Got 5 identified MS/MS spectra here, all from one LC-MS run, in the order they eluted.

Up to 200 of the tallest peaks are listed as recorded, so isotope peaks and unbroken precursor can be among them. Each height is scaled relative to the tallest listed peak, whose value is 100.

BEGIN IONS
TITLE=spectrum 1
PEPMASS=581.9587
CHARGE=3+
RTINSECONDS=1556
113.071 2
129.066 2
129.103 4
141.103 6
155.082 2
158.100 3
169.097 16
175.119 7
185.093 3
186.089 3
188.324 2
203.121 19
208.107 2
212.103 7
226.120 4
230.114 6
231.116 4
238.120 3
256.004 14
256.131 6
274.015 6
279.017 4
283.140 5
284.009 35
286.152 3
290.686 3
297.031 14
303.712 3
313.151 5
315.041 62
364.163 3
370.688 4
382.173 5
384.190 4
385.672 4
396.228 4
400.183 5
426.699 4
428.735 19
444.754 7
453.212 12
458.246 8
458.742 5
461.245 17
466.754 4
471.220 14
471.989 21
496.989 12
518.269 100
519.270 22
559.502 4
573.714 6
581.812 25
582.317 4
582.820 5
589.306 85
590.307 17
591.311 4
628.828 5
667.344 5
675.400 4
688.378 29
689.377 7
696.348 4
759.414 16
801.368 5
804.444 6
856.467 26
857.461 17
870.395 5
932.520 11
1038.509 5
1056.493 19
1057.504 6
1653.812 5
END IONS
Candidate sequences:
1. AGTATSPAGSSPAVAGGTQR	99%
Mods: none
Monoisotopic mass: 1742.8547 Da
Mass error: -0.3 ppm
Ions assigned: y1+ = 175.119 | y4+ = 461.245 | y5+ = 518.269 | y6+ = 589.306 | y7+ = 688.378 | y8+ = 759.414 | y9+ = 856.467 | y9++ = 428.735 | b2+ = 129.066 | b3+ = 230.114 | b10+ = 801.368 | b13+ = 1056.493 | y2-NH3+ = 286.152 | b3-H2O+ = 212.103 | b4-H2O+ = 283.140 | b5-H2O+ = 384.190 | b6-H2O+ = 471.220 | b11-H2O+ = 870.395 | PA-CO internal = 141.103 | PA internal = 169.097 | SP internal = 185.093 | AGG internal = 186.089 | PAG internal = 226.120 | SPA-H2O internal = 238.120 | SPA internal = 256.131 | SPAG internal = 313.151 | PAVAG internal = 396.228 | PAGSS internal = 400.183 | y5+ 13C = 519.270 | y6+ 13C = 590.307 | y6+ 13C2 = 591.311 | y7+ 13C = 689.377 | b13+ 13C = 1057.504

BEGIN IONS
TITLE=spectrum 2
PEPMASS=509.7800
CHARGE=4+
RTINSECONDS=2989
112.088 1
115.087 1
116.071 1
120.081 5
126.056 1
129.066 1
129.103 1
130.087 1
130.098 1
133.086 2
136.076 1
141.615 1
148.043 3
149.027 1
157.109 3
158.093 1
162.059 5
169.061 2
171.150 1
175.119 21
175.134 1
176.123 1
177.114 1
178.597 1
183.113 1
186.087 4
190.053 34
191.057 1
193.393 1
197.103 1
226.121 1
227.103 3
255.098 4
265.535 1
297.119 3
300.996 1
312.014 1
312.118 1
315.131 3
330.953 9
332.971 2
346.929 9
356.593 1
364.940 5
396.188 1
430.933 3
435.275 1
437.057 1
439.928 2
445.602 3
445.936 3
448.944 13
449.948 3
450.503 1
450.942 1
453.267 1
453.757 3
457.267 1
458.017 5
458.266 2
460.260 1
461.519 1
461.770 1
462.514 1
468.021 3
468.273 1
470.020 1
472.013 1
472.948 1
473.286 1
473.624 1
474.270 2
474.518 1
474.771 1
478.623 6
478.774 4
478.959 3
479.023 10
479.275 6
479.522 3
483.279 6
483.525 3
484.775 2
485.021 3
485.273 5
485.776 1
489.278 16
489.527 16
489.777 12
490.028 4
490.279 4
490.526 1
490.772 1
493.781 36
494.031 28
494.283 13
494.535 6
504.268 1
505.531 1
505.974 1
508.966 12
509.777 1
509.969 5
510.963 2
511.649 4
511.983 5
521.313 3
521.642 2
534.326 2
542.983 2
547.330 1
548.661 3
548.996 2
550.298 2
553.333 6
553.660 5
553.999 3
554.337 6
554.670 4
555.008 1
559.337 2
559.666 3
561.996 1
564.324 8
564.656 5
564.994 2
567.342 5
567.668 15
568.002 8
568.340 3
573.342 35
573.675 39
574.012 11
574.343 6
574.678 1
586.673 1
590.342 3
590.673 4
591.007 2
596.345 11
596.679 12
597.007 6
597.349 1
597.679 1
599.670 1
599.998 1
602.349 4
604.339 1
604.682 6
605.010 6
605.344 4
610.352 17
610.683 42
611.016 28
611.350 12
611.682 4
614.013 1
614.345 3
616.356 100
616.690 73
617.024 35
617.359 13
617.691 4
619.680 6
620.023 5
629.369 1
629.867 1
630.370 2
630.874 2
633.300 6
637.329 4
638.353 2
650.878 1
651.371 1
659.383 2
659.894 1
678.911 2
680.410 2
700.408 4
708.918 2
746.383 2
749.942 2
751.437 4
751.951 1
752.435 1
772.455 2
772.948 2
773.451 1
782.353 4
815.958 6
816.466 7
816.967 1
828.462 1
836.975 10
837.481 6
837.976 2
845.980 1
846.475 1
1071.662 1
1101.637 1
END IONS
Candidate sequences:
1. [Acetyl]-M[Oxidation]EGQVVGRVFRLFQRR	90%
Mods: acetylation on the N-terminus and oxidation on M1
Monoisotopic mass: 2035.0898 Da
Mass error: +0.5 ppm
Ions assigned: y1+ = 175.119 | y10+++ = 445.602 | y11+++ = 478.623 | y12+++ = 511.649 | y13+++ = 554.337 | y14+++ = 573.342 | y15+++ = 616.356 | b1+ = 190.053 | y1-H2O+ = 157.109 | y1-NH3+ = 158.093 | y9-NH3++ = 630.874 | y10-NH3++ = 659.383 | y11-NH3++ = 708.918 | b2-CH4SO+ = 255.098 | b3-CH4SO+ = 312.118 | a1+ = 162.059 | precursor-CH4SO++++ = 493.781 | precursor++++ = 509.777 | EGQ-H2O internal = 297.119 | EGQ internal = 315.131 | R-NH3 immonium = 112.088 | F immonium = 120.081 | y1+ 13C = 176.123 | b1+ 13C = 191.057 | y10+++ 13C = 445.936 | y11+++ 13C = 478.959 | precursor-CH4SO++++ 13C = 494.031 | precursor-CH4SO++++ 13C2 = 494.283 | precursor-CH4SO++++ 13C3 = 494.535 | y12+++ 13C = 511.983 | y13+++ 13C = 554.670 | y13+++ 13C2 = 555.008 | y14+++ 13C = 573.675 | y14+++ 13C2 = 574.012 | y14+++ 13C3 = 574.343 | y15+++ 13C = 616.690 | y15+++ 13C2 = 617.024 | y15+++ 13C3 = 617.359

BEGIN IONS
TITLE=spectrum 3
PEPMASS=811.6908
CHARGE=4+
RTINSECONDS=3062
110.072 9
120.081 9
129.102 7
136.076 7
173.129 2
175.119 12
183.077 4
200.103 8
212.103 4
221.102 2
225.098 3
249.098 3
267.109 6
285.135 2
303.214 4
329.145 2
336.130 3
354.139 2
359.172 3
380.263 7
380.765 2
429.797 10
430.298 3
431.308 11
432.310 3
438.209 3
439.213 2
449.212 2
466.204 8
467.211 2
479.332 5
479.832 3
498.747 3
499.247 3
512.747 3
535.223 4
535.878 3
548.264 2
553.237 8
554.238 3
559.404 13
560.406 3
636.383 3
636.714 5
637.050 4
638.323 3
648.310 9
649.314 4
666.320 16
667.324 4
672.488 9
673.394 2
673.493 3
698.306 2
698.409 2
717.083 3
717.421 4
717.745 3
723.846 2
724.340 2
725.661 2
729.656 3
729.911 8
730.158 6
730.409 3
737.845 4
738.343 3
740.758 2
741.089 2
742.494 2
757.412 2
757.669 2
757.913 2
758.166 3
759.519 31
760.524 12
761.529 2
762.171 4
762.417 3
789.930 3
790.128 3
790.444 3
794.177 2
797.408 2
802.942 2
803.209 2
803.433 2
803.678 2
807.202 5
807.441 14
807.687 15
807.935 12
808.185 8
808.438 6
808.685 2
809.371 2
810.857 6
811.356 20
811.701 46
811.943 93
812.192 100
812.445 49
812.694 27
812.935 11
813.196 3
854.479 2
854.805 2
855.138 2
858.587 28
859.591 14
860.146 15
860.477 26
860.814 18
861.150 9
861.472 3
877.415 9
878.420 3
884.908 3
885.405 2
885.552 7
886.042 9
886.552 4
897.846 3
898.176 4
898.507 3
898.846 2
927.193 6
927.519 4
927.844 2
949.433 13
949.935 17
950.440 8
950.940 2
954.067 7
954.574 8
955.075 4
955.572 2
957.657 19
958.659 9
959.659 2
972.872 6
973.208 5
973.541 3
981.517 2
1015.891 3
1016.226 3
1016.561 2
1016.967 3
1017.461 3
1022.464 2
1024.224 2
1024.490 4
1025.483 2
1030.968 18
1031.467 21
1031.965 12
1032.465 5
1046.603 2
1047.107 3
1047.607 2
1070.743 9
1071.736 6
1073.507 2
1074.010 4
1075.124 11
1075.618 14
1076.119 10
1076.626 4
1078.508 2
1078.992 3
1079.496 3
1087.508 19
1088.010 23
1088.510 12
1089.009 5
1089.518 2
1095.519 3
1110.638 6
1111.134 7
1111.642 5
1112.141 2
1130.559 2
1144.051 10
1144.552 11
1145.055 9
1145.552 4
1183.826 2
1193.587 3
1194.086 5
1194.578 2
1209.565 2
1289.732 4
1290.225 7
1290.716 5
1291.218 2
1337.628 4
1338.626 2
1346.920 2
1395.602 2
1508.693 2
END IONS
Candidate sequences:
1. AQEHSLPNFAGGQHFFEYLLVVSLKKKR	99%
Mods: none
Monoisotopic mass: 3242.7353 Da
Mass error: -0.4 ppm
Ions assigned: y1+ = 175.119 | y2+ = 303.214 | y3+ = 431.308 | y4+ = 559.404 | y5+ = 672.488 | y6+ = 759.519 | y6++ = 380.263 | y7+ = 858.587 | y7++ = 429.797 | y8+ = 957.657 | y8++ = 479.332 | y9+ = 1070.743 | y9++ = 535.878 | y10+ = 1183.826 | y15++ = 954.067 | y15+++ = 636.383 | y17++ = 1046.603 | y18++ = 1075.124 | y18+++ = 717.083 | y19++ = 1110.638 | y19+++ = 740.758 | y22++ = 1289.732 | y22+++ = 860.146 | y23+++ = 897.846 | y25++++ = 729.656 | b2+ = 200.103 | b3+ = 329.145 | b4+ = 466.204 | b5+ = 553.237 | b6+ = 666.320 | b8+ = 877.415 | b9+ = 1024.490 | b9++ = 512.747 | b10+ = 1095.519 | b10++ = 548.264 | b12+ = 1209.565 | b13+ = 1337.628 | b14++ = 737.845 | b16++ = 884.908 | b17++ = 949.433 | b18++ = 1030.968 | b19++ = 1087.508 | b20++ = 1144.051 | b21++ = 1193.587 | y6-NH3+ = 742.494 | b2-NH3+ = 183.077 | b5-H2O+ = 535.223 | b6-H2O+ = 648.310 | b19-NH3++ = 1078.992 | a4+ = 438.209 | a6+ = 638.323 | precursor-NH3++++ = 807.441 | PN internal = 212.103 | HS internal = 225.098 | EH-H2O internal = 249.098 | EH internal = 267.109 | HF internal = 285.135 | EHS-H2O internal = 336.130 | EHS internal = 354.139 | PNF internal = 359.172 | H immonium = 110.072 | F immonium = 120.081 | Y immonium = 136.076 | y6++ 13C = 380.765 | y7++ 13C = 430.298 | y3+ 13C = 432.310 | a4+ 13C = 439.213 | b4+ 13C = 467.211 | y8++ 13C = 479.832 | b5+ 13C = 554.238 | y4+ 13C = 560.406 | y15+++ 13C = 636.714 | y15+++ 13C2 = 637.050 | b6-H2O+ 13C = 649.314 | b6+ 13C = 667.324 | y5+ 13C = 673.493 | y18+++ 13C = 717.421 | y25++++ 13C = 729.911 | y25++++ 13C2 = 730.158 | y25++++ 13C3 = 730.409 | b14++ 13C = 738.343 | y19+++ 13C = 741.089 | y6+ 13C = 760.524 | y6+ 13C2 = 761.529 | precursor-NH3++++ 13C = 807.687 | precursor-NH3++++ 13C2 = 807.935 | precursor-NH3++++ 13C3 = 808.185 | y7+ 13C = 859.591 | y22+++ 13C = 860.477 | y22+++ 13C2 = 860.814 | y22+++ 13C3 = 861.150 | b8+ 13C = 878.420 | b16++ 13C = 885.405 | y23+++ 13C = 898.176 | y23+++ 13C2 = 898.507 | y23+++ 13C3 = 898.846 | b17++ 13C = 949.935 | b17++ 13C2 = 950.440 | b17++ 13C3 = 950.940 | y15++ 13C = 954.574 | y15++ 13C2 = 955.075 | y15++ 13C3 = 955.572 | y8+ 13C = 958.659 | y8+ 13C2 = 959.659 | b18++ 13C = 1031.467 | b18++ 13C2 = 1031.965 | b18++ 13C3 = 1032.465 | y17++ 13C = 1047.107 | y17++ 13C2 = 1047.607 | y18++ 13C = 1075.618 | y18++ 13C2 = 1076.119 | y18++ 13C3 = 1076.626 | b19-NH3++ 13C = 1079.496 | b19++ 13C = 1088.010 | b19++ 13C2 = 1088.510 | b19++ 13C3 = 1089.009 | y19++ 13C = 1111.134 | y19++ 13C2 = 1111.642 | y19++ 13C3 = 1112.141 | b20++ 13C = 1144.552 | b20++ 13C2 = 1145.055 | b20++ 13C3 = 1145.552 | b21++ 13C = 1194.086 | b21++ 13C2 = 1194.578 | y22++ 13C = 1290.225 | y22++ 13C2 = 1290.716 | y22++ 13C3 = 1291.218 | b13+ 13C = 1338.626

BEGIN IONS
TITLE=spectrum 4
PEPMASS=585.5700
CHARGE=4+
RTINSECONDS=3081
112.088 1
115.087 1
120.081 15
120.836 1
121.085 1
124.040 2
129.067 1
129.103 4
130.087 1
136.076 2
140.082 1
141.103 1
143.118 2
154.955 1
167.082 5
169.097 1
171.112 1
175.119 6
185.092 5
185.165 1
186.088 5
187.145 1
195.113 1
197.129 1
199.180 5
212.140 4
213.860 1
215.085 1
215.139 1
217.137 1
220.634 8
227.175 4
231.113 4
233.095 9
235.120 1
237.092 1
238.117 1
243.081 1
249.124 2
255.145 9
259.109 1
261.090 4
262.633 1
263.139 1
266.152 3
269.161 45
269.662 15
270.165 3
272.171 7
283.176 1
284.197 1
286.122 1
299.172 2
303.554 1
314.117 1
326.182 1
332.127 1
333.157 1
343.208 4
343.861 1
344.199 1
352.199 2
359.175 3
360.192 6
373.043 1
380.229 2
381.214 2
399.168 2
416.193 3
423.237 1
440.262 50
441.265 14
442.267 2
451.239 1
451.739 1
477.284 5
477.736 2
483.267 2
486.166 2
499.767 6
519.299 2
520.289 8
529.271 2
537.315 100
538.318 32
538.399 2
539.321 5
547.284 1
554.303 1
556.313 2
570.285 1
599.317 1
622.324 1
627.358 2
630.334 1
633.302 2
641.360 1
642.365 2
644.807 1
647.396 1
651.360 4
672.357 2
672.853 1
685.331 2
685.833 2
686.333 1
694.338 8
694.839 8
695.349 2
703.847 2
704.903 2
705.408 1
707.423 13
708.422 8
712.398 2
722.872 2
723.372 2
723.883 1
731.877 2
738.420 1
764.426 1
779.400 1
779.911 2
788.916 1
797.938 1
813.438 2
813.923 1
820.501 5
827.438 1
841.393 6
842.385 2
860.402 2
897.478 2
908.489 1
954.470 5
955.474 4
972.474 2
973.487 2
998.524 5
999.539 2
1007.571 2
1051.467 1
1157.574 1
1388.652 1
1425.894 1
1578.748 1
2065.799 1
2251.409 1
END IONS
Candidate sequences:
1. EMAGDNKLLGQFTLIGIPPAPR via the M+1 peak	90%
Mods: none
Monoisotopic mass: 2337.2515 Da
Ions assigned: y1+ = 175.119 | y2+ = 272.171 | y3+ = 343.208 | y4+ = 440.262 | y4++ = 220.634 | y5+ = 537.315 | y5++ = 269.161 | y7+ = 707.423 | y8+ = 820.501 | b2+ = 261.090 | b3+ = 332.127 | b9+ = 972.474 | b11+ = 1157.574 | b19++ = 998.524 | y2-NH3+ = 255.145 | y3-NH3+ = 326.182 | y4-NH3+ = 423.237 | y5-NH3+ = 520.289 | b2-H2O+ = 243.081 | b3-H2O+ = 314.117 | b5-H2O+ = 486.166 | b8-H2O+ = 841.393 | b9-H2O+ = 954.470 | b9-H2O++ = 477.736 | b11-H2O++ = 570.285 | b13-NH3+ = 1388.652 | b13-H2O++ = 694.338 | a2+ = 233.095 | AG internal = 129.067 | PA-CO internal = 141.103 | LG-CO internal = 143.118 | PA internal = 169.097 | LG internal = 171.112 | GQ internal = 186.088 | TL-CO internal = 187.145 | PP internal = 195.113 | TL-H2O internal = 197.129 | LL-CO internal = 199.180 | TL internal = 215.139 | LL internal = 227.175 | FT-H2O internal = 231.113 | FT internal = 249.124 | PPA internal = 266.152 | LLG internal = 284.197 | LGQ internal = 299.172 | GQF internal = 333.157 | R-NH3 immonium = 112.088 | F immonium = 120.081 | F immonium 13C = 121.085 | y5++ 13C = 269.662 | y5++ 13C2 = 270.165 | y4+ 13C = 441.265 | y4+ 13C2 = 442.267 | y5+ 13C = 538.318 | y5+ 13C2 = 539.321 | b13-H2O++ 13C = 694.839 | y7+ 13C = 708.422 | b9-H2O+ 13C = 955.474

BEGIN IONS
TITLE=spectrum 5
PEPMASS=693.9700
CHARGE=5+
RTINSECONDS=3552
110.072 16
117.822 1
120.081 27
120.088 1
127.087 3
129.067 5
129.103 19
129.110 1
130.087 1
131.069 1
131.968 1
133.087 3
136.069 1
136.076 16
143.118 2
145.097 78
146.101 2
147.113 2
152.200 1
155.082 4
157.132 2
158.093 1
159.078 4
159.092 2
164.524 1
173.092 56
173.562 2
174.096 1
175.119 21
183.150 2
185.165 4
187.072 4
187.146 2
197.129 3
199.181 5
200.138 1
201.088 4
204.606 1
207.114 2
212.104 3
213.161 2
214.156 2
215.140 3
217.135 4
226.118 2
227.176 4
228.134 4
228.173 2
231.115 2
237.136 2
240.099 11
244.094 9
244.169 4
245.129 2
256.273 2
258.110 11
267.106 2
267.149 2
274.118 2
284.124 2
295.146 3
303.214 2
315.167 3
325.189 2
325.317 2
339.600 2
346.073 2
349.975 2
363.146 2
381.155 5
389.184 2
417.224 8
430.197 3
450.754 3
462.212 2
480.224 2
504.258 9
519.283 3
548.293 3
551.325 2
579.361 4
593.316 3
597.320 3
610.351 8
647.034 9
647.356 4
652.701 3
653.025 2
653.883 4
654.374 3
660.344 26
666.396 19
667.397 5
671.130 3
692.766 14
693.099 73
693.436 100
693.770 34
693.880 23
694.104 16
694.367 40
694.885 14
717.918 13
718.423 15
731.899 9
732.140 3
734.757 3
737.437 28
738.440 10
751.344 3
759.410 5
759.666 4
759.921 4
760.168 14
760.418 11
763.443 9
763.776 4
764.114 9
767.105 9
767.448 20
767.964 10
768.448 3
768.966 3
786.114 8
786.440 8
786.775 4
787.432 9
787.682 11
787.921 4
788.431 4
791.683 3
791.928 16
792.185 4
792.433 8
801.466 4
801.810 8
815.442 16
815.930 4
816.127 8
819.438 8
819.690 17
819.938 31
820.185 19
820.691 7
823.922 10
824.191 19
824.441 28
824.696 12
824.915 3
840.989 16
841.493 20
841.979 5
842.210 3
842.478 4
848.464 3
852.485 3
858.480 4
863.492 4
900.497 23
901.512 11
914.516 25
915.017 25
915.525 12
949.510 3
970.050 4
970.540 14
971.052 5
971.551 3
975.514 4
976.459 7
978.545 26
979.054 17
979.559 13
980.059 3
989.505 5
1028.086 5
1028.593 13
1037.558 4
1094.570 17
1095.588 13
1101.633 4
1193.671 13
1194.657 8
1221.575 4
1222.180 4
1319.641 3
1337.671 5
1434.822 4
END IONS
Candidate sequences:
1. TAEQINEHVSGPFVQFFVKIVGHYASYIKR via the M+1 peak	85%
Mods: none
Monoisotopic mass: 3463.8041 Da
Ions assigned: y1+ = 175.119 | y2+ = 303.214 | y4+ = 579.361 | y5+ = 666.396 | y6+ = 737.437 | y7+ = 900.497 | y7++ = 450.754 | y8+ = 1037.558 | y8++ = 519.283 | y9+ = 1094.570 | y10+ = 1193.671 | y10++ = 597.320 | y12+ = 1434.822 | y12++ = 717.918 | y13++ = 767.448 | y14++ = 840.989 | y15++ = 914.516 | y16++ = 978.545 | y16+++ = 652.701 | y17++ = 1028.086 | y18++ = 1101.633 | y18+++ = 734.757 | y19+++ = 767.105 | y20+++ = 786.114 | y21++ = 1222.180 | b2+ = 173.092 | b4+ = 430.197 | b8++ = 462.212 | y1-NH3+ = 158.093 | y3-NH3++ = 200.138 | y5-NH3++ = 325.189 | y16-NH3++ = 970.050 | b2-H2O+ = 155.082 | b3-H2O+ = 284.124 | a2+ = 145.097 | precursor^5 = 693.770 | AS internal = 159.078 | IV-CO internal = 185.165 | AE internal = 201.088 | IV internal = 213.161 | PF-CO internal = 217.135 | IN internal = 228.134 | VK internal = 228.173 | HV internal = 237.136 | EQ-H2O internal = 240.099 | NE internal = 244.094 | PF internal = 245.129 | EQ internal = 258.110 | FF-CO internal = 267.149 | FF internal = 295.146 | NEH-H2O internal = 363.146 | NEH internal = 381.155 | SGPF internal = 389.184 | NEHV internal = 480.224 | H immonium = 110.072 | F immonium = 120.081 | Y immonium = 136.076 | a2+ 13C = 146.101 | b2+ 13C = 174.096 | y5+ 13C = 667.397 | y12++ 13C = 718.423 | y6+ 13C = 738.440 | y14++ 13C = 841.493 | y15++ 13C = 915.017 | y15++ 13C2 = 915.525 | y16++ 13C = 979.054 | y16++ 13C2 = 979.559 | y16++ 13C3 = 980.059 | y17++ 13C = 1028.593

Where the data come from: The sample originates from Homo sapiens. Peptides were produced with trypsin as the protease. Fragmented by HCD.